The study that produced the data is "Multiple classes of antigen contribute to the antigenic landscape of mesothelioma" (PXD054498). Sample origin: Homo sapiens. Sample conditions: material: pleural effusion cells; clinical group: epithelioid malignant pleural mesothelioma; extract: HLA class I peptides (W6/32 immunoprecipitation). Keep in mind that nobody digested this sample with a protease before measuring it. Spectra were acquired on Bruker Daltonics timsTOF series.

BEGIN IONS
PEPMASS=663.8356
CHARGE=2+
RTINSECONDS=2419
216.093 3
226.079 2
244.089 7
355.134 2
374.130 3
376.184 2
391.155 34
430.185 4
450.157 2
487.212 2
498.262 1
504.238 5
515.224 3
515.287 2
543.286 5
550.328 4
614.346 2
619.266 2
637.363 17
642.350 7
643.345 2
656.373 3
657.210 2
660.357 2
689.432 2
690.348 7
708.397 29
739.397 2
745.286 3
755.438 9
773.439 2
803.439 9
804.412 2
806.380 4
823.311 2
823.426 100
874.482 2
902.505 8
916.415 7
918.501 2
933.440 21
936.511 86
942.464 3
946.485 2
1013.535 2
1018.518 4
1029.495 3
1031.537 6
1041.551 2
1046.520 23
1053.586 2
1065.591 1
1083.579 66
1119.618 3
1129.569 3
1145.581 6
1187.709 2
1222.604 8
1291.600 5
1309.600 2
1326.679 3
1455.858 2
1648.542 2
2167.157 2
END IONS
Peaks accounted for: 550.328 (y4), 637.363 (y5), 708.397 (y6), 823.426 (y7), 936.511 (y8), 1083.579 (y9), 244.089 (b2), 391.155 (b3), 504.238 (b4), 619.266 (b5), 933.440 (b8), 1046.520 (b9), 1145.581 (b10), 806.380 (y7-NH3), 918.501 (y8-H2O), 226.079 (b2-H2O), 374.130 (b3-NH3), 487.212 (b4-NH3), 916.415 (b8-NH3), 1029.495 (b9-NH3), 216.093 (a2), 1018.518 (a9), 376.184 (int FID)
First choice: NEFIDASRLVY (secure, 99%)
Modifications: none
Calculated mass: 1325.6616 Da
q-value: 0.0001
Neutral mass: 1325.657 Da
Order not shown by the fragments: N1-E2